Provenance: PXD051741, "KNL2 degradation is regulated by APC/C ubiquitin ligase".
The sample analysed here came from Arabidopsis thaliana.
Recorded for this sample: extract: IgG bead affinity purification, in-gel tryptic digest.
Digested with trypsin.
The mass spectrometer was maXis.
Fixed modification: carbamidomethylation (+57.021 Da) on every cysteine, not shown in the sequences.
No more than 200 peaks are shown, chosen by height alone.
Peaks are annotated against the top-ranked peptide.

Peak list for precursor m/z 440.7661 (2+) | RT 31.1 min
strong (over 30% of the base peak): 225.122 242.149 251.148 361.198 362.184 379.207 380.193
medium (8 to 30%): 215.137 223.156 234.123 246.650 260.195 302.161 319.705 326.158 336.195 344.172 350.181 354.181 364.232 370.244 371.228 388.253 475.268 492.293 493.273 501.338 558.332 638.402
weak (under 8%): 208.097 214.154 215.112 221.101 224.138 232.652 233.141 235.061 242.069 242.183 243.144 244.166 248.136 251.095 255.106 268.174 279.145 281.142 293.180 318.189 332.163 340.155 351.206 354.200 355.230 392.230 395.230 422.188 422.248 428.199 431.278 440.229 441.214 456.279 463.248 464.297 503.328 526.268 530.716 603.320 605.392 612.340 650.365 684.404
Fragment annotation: a2 215.137; b2-H2O 225.122; y2 260.195; b5-H2O^2+ 302.161; y5^2+ 319.705; int(LQI) 355.230; b3-H2O 362.184; int(LHL) 364.232; y3-H2O 370.244; y3-NH3 371.228; int(HLQ) 379.207; b3 380.193; y3 388.253; b4-H2O 475.268; int(LHLQ) 492.293; b4 493.273; y4 501.338; b5-H2O 603.320; y5 638.402
Interpretation: ELHLQIK, 80%